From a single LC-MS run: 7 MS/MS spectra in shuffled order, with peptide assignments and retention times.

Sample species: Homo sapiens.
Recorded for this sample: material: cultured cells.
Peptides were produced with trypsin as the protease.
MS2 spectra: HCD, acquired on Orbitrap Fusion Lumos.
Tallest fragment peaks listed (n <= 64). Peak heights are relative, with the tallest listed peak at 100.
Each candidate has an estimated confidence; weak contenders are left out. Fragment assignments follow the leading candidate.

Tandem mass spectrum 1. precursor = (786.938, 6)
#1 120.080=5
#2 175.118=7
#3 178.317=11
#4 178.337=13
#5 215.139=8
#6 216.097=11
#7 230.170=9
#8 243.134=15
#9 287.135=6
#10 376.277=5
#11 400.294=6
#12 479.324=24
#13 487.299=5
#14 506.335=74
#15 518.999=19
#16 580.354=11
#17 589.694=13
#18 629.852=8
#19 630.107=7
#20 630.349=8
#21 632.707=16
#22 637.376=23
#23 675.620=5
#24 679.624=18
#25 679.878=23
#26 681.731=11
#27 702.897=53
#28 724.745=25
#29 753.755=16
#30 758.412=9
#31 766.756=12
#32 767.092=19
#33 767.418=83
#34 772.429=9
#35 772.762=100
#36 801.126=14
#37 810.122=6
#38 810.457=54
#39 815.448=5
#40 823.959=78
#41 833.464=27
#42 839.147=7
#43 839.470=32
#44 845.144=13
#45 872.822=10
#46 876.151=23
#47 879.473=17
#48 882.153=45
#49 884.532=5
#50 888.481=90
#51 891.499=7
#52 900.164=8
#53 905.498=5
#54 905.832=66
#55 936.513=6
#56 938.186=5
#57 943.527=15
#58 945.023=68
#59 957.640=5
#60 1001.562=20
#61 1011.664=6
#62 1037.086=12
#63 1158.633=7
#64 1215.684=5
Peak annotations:
175.118: y1+
487.299: y4+
957.640: y6+
479.324: y6++
580.354: y8++
637.376: y9++
702.897: y10++
767.418: y11++
823.959: y12++
888.481: y13++
945.023: y14++
630.349: y14+++
1001.562: y15++
1037.086: y16++
400.294: b3++
1011.664: b5+
506.335: b5++
518.999: b8+++
589.694: b10+++
632.707: b11+++
681.731: b12+++
724.745: b13+++
753.755: b14+++
1158.633: b15++
772.762: b15+++
810.457: b16+++
839.470: b17+++
882.153: b18+++
905.832: b19+++
943.527: b20+++
758.412: y11-H2O++
815.448: y12-NH3++
879.473: y13-H2O++
936.513: y14-NH3++
215.139: int. LE-CO
216.097: int. SQ
243.134: int. LE
287.135: int. SQA
120.080: imm(F)
230.170: intact tag
Interpretation: (tmt)-IVK(tmt)PN(deam)GEK(tmt)PDEFESGISQALLELEMNSDLK(tmt)AQLR, probability 98%
Eluted at 100.2 min

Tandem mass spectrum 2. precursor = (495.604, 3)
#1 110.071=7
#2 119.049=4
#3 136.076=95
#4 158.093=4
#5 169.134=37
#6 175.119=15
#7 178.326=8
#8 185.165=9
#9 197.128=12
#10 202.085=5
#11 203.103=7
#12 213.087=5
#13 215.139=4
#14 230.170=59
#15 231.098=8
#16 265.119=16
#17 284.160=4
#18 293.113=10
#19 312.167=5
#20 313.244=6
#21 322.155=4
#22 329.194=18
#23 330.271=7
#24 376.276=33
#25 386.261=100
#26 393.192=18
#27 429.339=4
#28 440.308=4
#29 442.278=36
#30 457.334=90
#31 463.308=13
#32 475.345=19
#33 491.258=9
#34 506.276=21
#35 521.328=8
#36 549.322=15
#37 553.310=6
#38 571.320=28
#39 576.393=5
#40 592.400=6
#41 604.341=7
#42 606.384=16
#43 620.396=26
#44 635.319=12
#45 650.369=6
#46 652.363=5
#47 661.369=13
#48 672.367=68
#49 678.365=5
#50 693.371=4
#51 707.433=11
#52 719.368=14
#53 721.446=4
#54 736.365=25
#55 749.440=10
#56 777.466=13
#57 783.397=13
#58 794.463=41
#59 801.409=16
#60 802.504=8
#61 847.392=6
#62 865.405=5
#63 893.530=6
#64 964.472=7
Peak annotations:
175.119: y1+
322.155: y2+
393.192: y3+
506.276: y4+
635.319: y5+
736.365: y6+
865.405: y7+
693.371: y9++
457.334: b2+
620.396: b3+
749.440: b4+
158.093: y1-NH3+
329.194: y3-CH4SO+
442.278: y4-CH4SO+
571.320: y5-CH4SO+
672.367: y6-CH4SO+
801.409: y7-CH4SO+
847.392: y7-H2O+
964.472: y8-CH4SO+
661.369: y9-CH4SO++
440.308: b2-NH3+
429.339: a2+
592.400: a3+
721.446: a4+
650.369: int. K(tmt)YE
136.076: imm(Y)
230.170: intact tag
Interpretation: VK(tmt)YETELAM(ox)R, probability 99%
Eluted at 28.2 min

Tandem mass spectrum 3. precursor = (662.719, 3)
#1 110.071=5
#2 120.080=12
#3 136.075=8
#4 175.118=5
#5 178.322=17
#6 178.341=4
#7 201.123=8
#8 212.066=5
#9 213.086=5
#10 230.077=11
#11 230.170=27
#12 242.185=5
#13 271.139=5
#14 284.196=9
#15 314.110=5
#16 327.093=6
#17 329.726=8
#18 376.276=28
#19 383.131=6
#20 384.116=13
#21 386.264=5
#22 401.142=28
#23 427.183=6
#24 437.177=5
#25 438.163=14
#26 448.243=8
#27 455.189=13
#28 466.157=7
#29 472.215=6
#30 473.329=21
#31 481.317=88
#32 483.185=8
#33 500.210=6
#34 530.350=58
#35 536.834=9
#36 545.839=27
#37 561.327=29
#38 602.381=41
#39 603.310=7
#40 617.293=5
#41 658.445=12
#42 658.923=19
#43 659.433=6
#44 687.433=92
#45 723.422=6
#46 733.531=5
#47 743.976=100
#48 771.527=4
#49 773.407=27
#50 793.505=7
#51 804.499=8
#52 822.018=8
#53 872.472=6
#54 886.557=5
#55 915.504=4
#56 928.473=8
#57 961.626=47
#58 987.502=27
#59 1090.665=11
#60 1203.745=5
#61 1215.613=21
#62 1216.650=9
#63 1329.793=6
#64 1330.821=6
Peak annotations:
376.276: y1+
733.531: y2+
961.626: y4+
481.317: y4++
1090.665: y5+
545.839: y5++
1203.745: y6+
602.381: y6++
658.923: y7++
687.433: y8++
743.976: y9++
793.505: y10++
822.018: y11++
230.077: b2+
401.142: b4+
500.210: b5+
536.834: y5-H2O++
212.066: b2-H2O+
327.093: b3-NH3+
383.131: b4-H2O+
384.116: b4-NH3+
483.185: b5-NH3+
472.215: a5+
271.139: int. NGV
284.196: int. IGL
230.170: intact tag
Interpretation: DNNGVIGLLEPMK(tmt)K(tmt), probability 99%
Eluted at 70.8 min

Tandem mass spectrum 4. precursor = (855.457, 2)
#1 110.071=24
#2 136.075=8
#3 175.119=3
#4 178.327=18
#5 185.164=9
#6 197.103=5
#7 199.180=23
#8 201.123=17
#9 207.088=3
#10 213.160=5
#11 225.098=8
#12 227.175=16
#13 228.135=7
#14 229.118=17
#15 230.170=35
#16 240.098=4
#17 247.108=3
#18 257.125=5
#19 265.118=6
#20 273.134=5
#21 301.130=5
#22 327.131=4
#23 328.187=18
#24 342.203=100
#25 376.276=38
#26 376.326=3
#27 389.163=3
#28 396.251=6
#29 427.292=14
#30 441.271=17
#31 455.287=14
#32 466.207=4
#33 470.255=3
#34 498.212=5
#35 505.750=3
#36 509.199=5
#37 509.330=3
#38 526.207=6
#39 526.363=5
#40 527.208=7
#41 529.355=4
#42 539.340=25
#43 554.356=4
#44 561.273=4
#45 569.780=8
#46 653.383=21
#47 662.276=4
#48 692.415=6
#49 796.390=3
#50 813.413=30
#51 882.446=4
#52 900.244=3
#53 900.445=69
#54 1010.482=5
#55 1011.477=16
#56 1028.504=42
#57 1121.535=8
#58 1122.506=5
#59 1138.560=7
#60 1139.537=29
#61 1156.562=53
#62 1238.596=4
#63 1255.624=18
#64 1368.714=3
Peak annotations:
376.276: y1+
539.340: y2+
653.383: y3+
813.413: y4+
900.445: y5+
1028.504: y6+
1156.562: y7+
1255.624: y8+
1368.714: y9+
227.175: b2+
342.203: b3+
455.287: b4+
554.356: b5+
796.390: y4-NH3+
1011.477: y6-NH3+
505.750: y6-H2O++
1138.560: y7-H2O+
1139.537: y7-NH3+
569.780: y7-H2O++
1238.596: y8-NH3+
199.180: a2+
427.292: a4+
526.363: a5+
185.164: int. LV-CO
201.123: int. LD-CO
213.160: int. LV
228.135: int. VQ
229.118: int. LD
257.125: int. QQ
328.187: int. DLV
441.271: int. LDLV
136.075: imm(Y)
230.170: intact tag
Interpretation: LLDLVQQSC(cam)NYK(tmt), probability 99%
Eluted at 56.8 min

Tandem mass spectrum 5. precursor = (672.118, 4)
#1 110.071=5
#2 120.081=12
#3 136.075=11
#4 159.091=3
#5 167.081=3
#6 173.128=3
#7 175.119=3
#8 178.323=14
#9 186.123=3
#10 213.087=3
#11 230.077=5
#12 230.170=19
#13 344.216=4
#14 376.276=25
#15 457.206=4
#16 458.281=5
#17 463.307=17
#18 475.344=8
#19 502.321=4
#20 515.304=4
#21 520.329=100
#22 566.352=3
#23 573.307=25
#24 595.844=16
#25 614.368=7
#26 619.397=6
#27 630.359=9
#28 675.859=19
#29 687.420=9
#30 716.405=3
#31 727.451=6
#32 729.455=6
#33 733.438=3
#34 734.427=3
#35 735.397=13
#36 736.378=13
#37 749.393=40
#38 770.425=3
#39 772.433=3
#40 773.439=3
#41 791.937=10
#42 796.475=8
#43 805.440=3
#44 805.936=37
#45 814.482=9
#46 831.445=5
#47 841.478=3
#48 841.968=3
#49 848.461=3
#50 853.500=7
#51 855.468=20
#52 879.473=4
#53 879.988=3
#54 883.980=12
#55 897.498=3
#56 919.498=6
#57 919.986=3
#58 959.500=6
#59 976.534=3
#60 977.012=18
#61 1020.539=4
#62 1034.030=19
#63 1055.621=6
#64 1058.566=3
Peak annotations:
376.276: y1+
463.307: y2+
520.329: y3+
619.397: y4+
733.438: y5+
848.461: y6+
919.498: y7+
976.534: y8+
458.281: b2+
573.307: b3+
736.378: b4+
595.844: b6++
675.859: b7++
749.393: b8++
805.936: b9++
855.468: b10++
883.980: b11++
977.012: b13++
1034.030: b14++
502.321: y3-H2O+
831.445: y6-NH3+
959.500: y8-NH3+
1058.566: y9-NH3+
230.077: int. DN
120.081: imm(F)
136.075: imm(Y)
230.170: intact tag
Interpretation: (tmt)-LDDYPK(tmt)C(cam)FIVGADNVGSK(tmt), probability 99%
Eluted at 72.5 min

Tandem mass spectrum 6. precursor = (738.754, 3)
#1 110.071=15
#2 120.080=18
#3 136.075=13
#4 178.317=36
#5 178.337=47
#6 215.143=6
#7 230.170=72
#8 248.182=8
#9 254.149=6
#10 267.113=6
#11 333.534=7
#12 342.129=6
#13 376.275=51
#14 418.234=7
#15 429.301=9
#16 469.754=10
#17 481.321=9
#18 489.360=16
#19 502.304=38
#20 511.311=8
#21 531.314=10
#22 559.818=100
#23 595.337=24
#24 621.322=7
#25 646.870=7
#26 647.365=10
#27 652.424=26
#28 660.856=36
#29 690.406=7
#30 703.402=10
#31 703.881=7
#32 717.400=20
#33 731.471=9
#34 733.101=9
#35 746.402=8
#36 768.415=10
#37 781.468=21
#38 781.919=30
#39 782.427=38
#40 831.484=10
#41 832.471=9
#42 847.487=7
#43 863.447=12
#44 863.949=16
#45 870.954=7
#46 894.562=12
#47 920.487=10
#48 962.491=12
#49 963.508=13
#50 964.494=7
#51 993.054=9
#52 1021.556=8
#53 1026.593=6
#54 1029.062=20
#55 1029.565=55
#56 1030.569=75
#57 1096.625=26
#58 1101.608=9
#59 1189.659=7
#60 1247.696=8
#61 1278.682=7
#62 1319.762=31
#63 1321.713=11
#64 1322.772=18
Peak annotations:
376.275: y1+
489.360: y2+
652.424: y3+
781.468: y4+
1096.625: y7+
418.234: b2+
531.314: b3+
502.304: b5++
559.818: b6++
1189.659: b7+
595.337: b7++
660.856: b8++
717.400: b9++
781.919: b10++
863.447: b11++
1101.608: b6-NH3+
136.075: imm(Y)
230.170: intact tag
782.427: b10++ isotope
863.949: b11++ isotope
Interpretation: (tmt)-GMLK(tmt)DN(deam)AMLEYLK(tmt), probability 99%
Eluted at 75.1 min

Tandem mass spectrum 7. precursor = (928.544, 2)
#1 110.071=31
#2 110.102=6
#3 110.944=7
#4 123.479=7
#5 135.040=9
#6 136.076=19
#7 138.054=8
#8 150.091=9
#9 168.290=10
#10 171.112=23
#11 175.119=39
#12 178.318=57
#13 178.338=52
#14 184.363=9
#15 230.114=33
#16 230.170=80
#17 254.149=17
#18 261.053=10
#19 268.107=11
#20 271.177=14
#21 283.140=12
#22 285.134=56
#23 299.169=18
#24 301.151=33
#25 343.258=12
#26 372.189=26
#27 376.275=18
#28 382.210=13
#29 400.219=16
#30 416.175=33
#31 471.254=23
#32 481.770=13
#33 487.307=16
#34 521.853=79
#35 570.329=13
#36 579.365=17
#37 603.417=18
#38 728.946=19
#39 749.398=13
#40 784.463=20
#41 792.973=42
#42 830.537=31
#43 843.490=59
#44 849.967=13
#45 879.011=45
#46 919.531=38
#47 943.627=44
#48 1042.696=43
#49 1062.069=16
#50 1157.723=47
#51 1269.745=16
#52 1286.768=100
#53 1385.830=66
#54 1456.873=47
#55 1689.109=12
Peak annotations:
175.119: y1+
603.417: y3+
830.537: y5+
943.627: y6+
1042.696: y7+
521.853: y7++
1157.723: y8+
579.365: y8++
1286.768: y9+
1385.830: y10+
1456.873: y11+
728.946: y11++
792.973: y12++
843.490: y13++
879.011: y14++
171.112: b2+
400.219: b4+
471.254: b5+
570.329: b6+
1269.745: y9-NH3+
784.463: y12-NH3++
254.149: b3-H2O+
382.210: b4-H2O+
919.531: p-H2O++
230.114: int. TQ
283.140: int. ATQ-H2O
299.169: int. QAV
301.151: int. ATQ
372.189: int. ATQA
230.170: intact tag
Interpretation: VATQAVEDVLNIAK(tmt)R, probability 99%
Eluted at 62.2 min